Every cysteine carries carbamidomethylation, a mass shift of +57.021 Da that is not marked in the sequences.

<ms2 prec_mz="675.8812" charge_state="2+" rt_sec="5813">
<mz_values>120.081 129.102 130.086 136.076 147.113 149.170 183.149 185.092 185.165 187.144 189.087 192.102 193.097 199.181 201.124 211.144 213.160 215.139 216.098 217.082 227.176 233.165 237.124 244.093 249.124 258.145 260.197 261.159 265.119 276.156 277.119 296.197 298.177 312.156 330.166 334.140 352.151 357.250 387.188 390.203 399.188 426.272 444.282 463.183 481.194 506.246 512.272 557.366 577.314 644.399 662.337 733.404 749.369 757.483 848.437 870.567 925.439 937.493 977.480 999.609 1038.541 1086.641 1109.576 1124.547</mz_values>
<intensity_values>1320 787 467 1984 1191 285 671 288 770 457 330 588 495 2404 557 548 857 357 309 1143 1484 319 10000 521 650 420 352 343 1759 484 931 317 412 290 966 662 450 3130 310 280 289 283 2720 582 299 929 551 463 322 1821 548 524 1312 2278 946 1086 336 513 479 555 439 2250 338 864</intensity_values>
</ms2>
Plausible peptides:
1. TYSEILSISPIK, 0.99
Modifications: none | Monoisotopic mass: 1349.7442 Da | Share of listed intensity explained: 63% | Backbone bonds with an ion: 10 of 11 | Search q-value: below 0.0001 | Precursor neutral mass: 1349.748 Da | Stretches of unproven order: T1-Y2
Annotation: y(1)-H2O at 129.102; y(1)-NH3 at 130.086; Imm-Y at 136.076; y(1) at 147.113; int. PI-CO at 183.149; int. SP at 185.092; int. SE-CO at 189.087; int. LS at 201.124; int. PI at 211.144; int. SE at 217.082; a(2) at 237.124; y(2) at 260.197; b(2) at 265.119; int. ISP at 298.177; int. SEI-H2O at 312.156; int. SEI at 330.166; b(3)-H2O at 334.140; b(3) at 352.151; y(3) at 357.250; y(4)-H2O at 426.272; y(4) at 444.282; b(4)-H2O at 463.183; b(4) at 481.194; y(5) at 557.366; y(6) at 644.399; y(7) at 757.483; y(8) at 870.567; y(9) at 999.609; y(10) at 1086.641
Looks chimeric with: ILFEVSGVTEEK, 2+, precursor 675.86. Ions: b(2) at 227.176; y(2) at 276.156; y(4) at 506.246; y(6) at 662.337; y(7) at 749.369; y(8) at 848.437; y(9) at 977.480; y(10) at 1124.547

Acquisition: Source species: Fusobacterium nucleatum subsp. nucleatum ATCC 23726. Gel band excision with in-gel trypsin digestion, or reduction/alkylation, acetone precipitation, Lys-C/trypsin digestion of total protein; nanoLC-MS/MS on Orbitrap Fusion ETD with EASY-nLC 1000; MaxQuant label-free quantification. The sample: strain: ATCC 23726; material: cells; genome: NZ_CP028109.1. Proteolytic enzyme: trypsin. Run on Orbitrap Fusion, fragmented with HCD.